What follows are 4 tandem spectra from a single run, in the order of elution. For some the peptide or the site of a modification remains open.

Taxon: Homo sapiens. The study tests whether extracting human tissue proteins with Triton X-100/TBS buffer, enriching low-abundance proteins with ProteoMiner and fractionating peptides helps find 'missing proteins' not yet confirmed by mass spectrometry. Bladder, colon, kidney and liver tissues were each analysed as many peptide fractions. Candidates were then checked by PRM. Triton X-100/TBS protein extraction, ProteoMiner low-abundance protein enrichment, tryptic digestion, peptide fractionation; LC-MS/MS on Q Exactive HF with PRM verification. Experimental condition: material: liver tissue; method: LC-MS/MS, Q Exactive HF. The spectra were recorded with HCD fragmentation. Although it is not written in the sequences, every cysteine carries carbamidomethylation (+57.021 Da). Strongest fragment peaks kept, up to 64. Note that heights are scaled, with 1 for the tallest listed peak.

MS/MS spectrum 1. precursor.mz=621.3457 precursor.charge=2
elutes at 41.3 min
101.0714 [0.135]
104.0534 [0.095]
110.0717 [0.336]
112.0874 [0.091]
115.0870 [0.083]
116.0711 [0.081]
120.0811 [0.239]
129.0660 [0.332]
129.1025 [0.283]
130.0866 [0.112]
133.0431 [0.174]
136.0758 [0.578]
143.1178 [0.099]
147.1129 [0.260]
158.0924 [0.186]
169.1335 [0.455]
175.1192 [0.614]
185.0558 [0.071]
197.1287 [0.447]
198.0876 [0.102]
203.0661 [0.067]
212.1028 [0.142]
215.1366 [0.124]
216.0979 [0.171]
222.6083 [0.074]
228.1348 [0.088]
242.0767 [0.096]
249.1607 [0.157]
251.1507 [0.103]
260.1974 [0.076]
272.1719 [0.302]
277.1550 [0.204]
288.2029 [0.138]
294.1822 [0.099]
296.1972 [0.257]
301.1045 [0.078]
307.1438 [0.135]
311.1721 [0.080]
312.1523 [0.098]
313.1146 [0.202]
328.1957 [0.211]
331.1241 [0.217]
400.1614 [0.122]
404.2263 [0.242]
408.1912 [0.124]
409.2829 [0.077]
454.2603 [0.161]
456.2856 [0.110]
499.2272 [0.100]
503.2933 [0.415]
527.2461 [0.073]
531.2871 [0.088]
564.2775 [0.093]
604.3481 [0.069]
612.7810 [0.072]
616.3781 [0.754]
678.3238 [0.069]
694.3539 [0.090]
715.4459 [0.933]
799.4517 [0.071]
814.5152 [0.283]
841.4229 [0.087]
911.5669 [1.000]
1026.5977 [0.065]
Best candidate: AGSDPVVIVSAAR
Confidence in the match: 0.99
Source protein: Acetyl-CoA acetyltransferase, cytosolic (ACAT2, Q9BWD1)
Residues: 3-15
Peak annotations:
- y9, 911.5669
- y7, 715.4459
- y6, 616.3781
- y1, 175.1192
- internal PV-CO, 169.1335
- internal PV, 197.1287
- y5, 503.2933
- b2, 129.0660
- y8, 814.5152
- internal PVV, 296.1972
- y4, 404.2263
- b4, 331.1241
- b4-H2O, 313.1146
- y1-NH3, 158.0924
- b3, 216.0979
- a2, 101.0714
- y9^2, 456.2856
- b3-H2O, 198.0876
- imm. R-NH3, 112.0874
- internal PVVI, 409.2829
- b6, 527.2461
- internal SD-H2O, 185.0558
- internal SD, 203.0661
- y10, 1026.5977

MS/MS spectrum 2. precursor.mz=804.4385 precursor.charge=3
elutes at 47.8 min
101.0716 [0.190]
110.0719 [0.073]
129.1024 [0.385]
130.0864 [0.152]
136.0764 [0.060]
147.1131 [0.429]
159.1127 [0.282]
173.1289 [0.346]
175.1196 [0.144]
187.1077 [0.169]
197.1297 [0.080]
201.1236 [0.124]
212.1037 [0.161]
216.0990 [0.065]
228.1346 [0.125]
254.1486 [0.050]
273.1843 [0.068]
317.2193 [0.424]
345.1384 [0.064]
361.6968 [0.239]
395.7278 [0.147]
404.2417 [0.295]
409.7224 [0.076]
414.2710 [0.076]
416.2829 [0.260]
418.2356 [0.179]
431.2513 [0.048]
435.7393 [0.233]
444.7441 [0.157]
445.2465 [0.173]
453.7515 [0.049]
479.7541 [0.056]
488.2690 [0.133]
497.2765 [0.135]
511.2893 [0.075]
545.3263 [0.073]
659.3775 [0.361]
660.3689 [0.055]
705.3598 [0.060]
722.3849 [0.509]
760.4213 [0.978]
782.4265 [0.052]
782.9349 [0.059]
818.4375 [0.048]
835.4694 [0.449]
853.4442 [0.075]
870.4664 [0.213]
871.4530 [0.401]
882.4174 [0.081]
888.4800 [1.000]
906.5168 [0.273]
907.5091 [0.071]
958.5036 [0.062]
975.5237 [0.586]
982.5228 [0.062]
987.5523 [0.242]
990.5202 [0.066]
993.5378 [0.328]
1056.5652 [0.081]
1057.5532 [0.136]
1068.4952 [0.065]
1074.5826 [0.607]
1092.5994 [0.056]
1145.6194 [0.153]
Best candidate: [Acetyl]-NVKTVLMNPNIASVQTNEVGLK
Confidence in the match: 0.80
Also possible: NVK[Acetyl]TVLMNPNIASVQTNEVGLK 0.05
Positional isomers that this scan does not fully resolve.
Source protein: Carbamoyl-phosphate synthase [ammonia], mitochondrial (CPS1, P31327)
Residues: 456-477
Peak annotations for the first candidate:
- y8, 888.4800
- y7, 760.4213
- y10, 1074.5826
- y1, 147.1131
- y3, 317.2193
- y8-NH3, 871.4530
- y1-H2O, 129.1024
- y6, 659.3775
- internal TV-CO, 173.1289
- y3^2, 159.1127
- y4, 416.2829
- y9, 987.5523
- y8-H2O^2, 435.7393
- y8-H2O, 870.4664
- imm. Q, 101.0716
- internal TVLM, 445.2465
- internal SV, 187.1077
- internal NP, 212.1037
- y8^2, 444.7441
- y11, 1145.6194
- y1-NH3, 130.0864
- y10-NH3, 1057.5532
- a2, 228.1346
- internal TV, 201.1236
- y10-H2O, 1056.5652
- y5, 545.3263
- internal TN, 216.0990
- internal TNE, 345.1384
- b12-H2O^2, 660.3689

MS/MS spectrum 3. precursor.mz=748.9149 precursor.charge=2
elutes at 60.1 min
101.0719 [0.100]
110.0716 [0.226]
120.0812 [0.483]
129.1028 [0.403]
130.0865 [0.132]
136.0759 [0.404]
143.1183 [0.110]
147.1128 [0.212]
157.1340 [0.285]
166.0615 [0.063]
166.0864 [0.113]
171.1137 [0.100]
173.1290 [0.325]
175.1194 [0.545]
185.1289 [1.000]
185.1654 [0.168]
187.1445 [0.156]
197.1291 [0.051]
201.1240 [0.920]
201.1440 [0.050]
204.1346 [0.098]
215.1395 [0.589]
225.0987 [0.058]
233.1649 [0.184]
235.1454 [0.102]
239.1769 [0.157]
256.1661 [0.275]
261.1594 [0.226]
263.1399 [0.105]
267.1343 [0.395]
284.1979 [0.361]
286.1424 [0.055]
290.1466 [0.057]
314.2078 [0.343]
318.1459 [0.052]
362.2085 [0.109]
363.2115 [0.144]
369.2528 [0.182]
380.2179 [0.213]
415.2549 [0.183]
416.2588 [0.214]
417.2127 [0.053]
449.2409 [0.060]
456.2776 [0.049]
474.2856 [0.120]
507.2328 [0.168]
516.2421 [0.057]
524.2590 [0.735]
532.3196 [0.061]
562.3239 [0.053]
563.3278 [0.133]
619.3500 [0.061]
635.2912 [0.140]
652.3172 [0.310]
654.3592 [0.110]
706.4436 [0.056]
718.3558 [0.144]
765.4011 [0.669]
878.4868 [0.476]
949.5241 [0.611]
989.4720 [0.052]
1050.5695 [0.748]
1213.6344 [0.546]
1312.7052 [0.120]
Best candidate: LAVYTALLQPHDR
Confidence in the match: 0.99
Source protein: Serine hydroxymethyltransferase, mitochondrial (SHMT2, P34897)
Residues: 148-160
Peak annotations:
- b2, 185.1289
- y9, 1050.5695
- y4, 524.2590
- y6, 765.4011
- y8, 949.5241
- y10, 1213.6344
- y1, 175.1194
- y7, 878.4868
- imm. Y, 136.0759
- b3, 284.1979
- y5, 652.3172
- a2, 157.1340
- imm. H, 110.0716
- y4-NH3, 507.2328
- y5-NH3, 635.2912
- y11, 1312.7052
- internal AV-CO, 143.1183
- internal VY, 263.1399
- internal VY-CO, 235.1454
- imm. Q, 101.0719
- internal AV, 171.1137
- b6, 619.3500
- internal YTAL, 449.2409
- y2, 290.1466

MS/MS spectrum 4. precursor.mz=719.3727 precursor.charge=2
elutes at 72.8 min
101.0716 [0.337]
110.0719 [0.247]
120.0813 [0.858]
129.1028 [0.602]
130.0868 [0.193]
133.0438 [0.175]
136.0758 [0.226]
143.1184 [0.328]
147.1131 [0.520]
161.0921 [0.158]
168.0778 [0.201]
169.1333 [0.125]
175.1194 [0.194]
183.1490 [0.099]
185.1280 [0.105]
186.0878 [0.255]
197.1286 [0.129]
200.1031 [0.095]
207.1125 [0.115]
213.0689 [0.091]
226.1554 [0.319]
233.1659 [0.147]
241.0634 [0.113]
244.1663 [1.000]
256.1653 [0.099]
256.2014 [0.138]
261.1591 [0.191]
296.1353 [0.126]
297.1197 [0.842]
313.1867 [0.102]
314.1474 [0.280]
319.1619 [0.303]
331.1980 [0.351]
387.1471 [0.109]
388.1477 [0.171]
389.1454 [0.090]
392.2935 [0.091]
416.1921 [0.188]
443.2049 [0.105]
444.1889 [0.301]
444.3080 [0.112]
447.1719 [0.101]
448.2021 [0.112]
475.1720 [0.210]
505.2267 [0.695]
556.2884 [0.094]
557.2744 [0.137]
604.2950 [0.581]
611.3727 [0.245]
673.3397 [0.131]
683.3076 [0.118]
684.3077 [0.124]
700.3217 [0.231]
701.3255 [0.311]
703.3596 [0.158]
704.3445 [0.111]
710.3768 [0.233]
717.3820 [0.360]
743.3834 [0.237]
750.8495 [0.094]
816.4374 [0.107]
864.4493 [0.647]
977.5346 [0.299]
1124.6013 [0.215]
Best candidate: QGQFLFIVGEGDK
Confidence in the match: 0.99
Source protein: Bile acid-CoA:amino acid N-acyltransferase (BAAT, Q14032)
Residues: 317-329
Peak annotations:
- imm. F, 120.0813
- b3-NH3, 297.1197
- y5, 505.2267
- y8, 864.4493
- y1-H2O, 129.1028
- y6, 604.2950
- y1, 147.1131
- y7, 717.3820
- a1, 101.0716
- y3, 319.1619
- b4-NH3, 444.1889
- y9, 977.5346
- b3, 314.1474
- b2, 186.0878
- y10, 1124.6013
- b2-H2O, 168.0778
- y1-NH3, 130.0868
- internal FL, 261.1591
- b6-H2O, 703.3596
- internal FL-CO, 233.1659
- b5-NH3, 557.2744
- b3-H2O, 296.1353
- y4, 448.2021
- b6-NH3, 704.3445
- b7-H2O, 816.4374
- b4-H2O, 443.2049
- b5-H2O, 556.2884